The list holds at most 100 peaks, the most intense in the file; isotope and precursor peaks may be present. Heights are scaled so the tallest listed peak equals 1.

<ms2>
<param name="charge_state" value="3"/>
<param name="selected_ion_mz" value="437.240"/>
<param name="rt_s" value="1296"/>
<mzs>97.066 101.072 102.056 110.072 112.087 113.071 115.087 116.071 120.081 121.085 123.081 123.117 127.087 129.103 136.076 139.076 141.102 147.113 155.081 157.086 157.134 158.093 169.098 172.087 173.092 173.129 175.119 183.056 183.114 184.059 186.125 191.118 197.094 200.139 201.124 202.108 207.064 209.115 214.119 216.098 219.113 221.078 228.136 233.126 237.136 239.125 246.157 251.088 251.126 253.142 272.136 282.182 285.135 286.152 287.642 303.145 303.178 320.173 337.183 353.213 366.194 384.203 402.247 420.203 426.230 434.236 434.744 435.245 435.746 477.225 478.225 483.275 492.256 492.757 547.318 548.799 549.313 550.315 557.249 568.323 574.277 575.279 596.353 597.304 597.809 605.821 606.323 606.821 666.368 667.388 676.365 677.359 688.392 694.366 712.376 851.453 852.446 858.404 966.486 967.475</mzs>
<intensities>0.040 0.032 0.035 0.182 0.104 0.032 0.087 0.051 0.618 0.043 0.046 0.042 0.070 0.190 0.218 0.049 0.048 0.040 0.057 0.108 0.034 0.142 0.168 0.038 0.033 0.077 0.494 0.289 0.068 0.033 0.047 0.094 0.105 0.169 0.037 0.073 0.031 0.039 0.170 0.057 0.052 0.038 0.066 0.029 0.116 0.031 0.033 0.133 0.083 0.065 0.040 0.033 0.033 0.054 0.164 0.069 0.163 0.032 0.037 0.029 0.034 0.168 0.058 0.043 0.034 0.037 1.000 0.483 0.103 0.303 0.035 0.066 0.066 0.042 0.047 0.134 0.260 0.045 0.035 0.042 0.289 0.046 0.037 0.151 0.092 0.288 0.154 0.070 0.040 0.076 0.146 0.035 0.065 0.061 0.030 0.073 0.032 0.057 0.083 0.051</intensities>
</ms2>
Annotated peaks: 175.12 y1 | 246.16 y2 | 303.18 y3 | 402.25 y4 | 549.31 y5 | 353.21 y6^2 | 434.74 y7^2 | 492.26 y8^2 | 548.80 y9^2 | 605.82 y10^2 | 214.12 b2 | 158.09 y1-17 | 286.15 y3-17 | 688.39 y6-17 | 851.45 y7-17 | 426.23 y7-17^2 | 966.49 y8-17 | 597.30 y10-17^2 | 197.09 b2-17 | 186.13 a2 | 200.14 NL-28 internal | 228.14 NL internal | 320.17 YR internal | 112.09 imm(R-17) | 120.08 imm(F) | 136.08 imm(Y) | 121.09 imm(F) isotope | 435.25 y7^2 isotope | 435.75 y7^2 2nd isotope | 492.76 y8^2 isotope | 550.32 y5 isotope | 597.81 y10-17^2 isotope | 606.32 y10^2 isotope | 606.82 y10^2 2nd isotope
Ranking:
1) VNLDYRFVGAR, probability 99%
PTMs: none; Formula: C59H92N18O16; Monoisotopic mass: 1308.6939 Da; Matched intensity: 54%; Bond coverage: 10 of 10; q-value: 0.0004; Protein match: Putative Vitamin B12 transporter BtuB (NITMOv2_1830, A0A0K2GBC1); Position in protein: 599-609; Taxon: Nitrospira moscoviensis; Neutral mass: 1308.698 Da

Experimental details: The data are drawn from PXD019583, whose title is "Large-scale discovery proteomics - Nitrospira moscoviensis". organism=Nitrospira moscoviensis. Conditions of this sample: strain: M-1; genome: NZ_CP011801.1; material: cells; medium: NOB mineral salts medium with nitrite; setting: membrane bioreactor, steady state; extract: membrane protein fraction (DDM solubilised). Enzymatic digestion was performed using trypsin. Acquisition was done on Q Exactive.